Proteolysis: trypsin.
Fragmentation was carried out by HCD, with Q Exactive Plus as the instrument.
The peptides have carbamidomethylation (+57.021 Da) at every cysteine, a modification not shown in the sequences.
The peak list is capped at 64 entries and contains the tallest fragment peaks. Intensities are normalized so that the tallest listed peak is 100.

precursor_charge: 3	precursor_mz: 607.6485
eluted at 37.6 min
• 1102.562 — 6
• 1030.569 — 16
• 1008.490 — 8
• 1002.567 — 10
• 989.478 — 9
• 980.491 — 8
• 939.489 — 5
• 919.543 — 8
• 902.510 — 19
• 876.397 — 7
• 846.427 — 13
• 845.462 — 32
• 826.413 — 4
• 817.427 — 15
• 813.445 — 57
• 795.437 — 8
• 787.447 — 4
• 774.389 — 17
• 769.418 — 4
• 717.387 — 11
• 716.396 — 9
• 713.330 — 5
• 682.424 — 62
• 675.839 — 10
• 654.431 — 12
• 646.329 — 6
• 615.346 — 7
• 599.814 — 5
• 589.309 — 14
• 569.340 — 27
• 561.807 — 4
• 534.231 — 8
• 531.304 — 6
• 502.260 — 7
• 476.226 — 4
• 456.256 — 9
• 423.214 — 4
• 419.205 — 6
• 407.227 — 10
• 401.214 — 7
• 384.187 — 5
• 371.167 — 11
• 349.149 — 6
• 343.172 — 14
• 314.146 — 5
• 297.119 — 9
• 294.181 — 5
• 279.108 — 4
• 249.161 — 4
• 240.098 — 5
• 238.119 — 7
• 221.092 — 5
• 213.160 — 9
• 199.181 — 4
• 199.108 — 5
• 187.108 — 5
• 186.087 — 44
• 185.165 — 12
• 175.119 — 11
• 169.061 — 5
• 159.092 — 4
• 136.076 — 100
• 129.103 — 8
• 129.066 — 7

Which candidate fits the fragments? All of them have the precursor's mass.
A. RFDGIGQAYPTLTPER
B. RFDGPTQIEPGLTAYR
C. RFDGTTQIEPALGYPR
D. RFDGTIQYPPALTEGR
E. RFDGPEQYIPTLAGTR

Candidate A, RFDGIGQAYPTLTPER. Number of matched b and y ions: 14 for A, 3 for B, 3 for C, 4 for D and 3 for E.

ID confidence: very high
Identified fragments: immonium Y (136.076) | y1 (175.119) | y3-17 (384.187) | y3 (401.214) | y7^2+ (407.227) | b3 (419.205) | b8^2+ (423.214) | b4 (476.226) | y4 (502.260) | b5 (589.309) | y5 (615.346) | b6 (646.329) | y6 (716.396) | b7 (774.389) | y7-18 (795.437) | y7 (813.445) | a9 (980.491) | b9 (1008.490)